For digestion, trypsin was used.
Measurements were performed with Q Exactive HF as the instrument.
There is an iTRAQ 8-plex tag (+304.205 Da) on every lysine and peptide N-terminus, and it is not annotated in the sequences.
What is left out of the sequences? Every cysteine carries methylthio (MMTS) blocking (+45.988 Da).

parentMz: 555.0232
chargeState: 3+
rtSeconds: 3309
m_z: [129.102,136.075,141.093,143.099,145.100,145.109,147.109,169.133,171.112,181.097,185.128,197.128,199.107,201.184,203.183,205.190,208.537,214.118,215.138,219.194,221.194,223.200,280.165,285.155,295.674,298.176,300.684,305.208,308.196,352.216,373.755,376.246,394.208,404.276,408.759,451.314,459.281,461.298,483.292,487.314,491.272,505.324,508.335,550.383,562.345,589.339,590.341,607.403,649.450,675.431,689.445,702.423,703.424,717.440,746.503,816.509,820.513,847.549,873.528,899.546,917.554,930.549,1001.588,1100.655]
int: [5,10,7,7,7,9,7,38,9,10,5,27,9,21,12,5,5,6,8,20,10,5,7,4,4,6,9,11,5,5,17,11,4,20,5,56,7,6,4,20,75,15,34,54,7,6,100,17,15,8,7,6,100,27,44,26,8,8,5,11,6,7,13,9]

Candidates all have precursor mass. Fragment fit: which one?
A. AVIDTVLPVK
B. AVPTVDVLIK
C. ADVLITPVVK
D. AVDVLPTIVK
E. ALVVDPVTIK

ADVLITPVVK (C).

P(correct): 99%
Ions assigned:
169.133: int PV-CO
171.112: int TP-CO
181.097: int TP-H2O
197.128: int PV
199.107: int TP
215.138: int IT
280.165: int TPV-H2O
298.176: int TPV
305.208: tag ion
373.755: y_4^2
376.246: b_1
451.314: y_1
491.272: b_2
550.383: y_2
562.345: a_3
590.341: b_3
649.450: y_3
675.431: a_4
703.424: b_4
746.503: y_4
816.509: b_5
847.549: y_5
899.546: b_6-H2O
917.554: b_6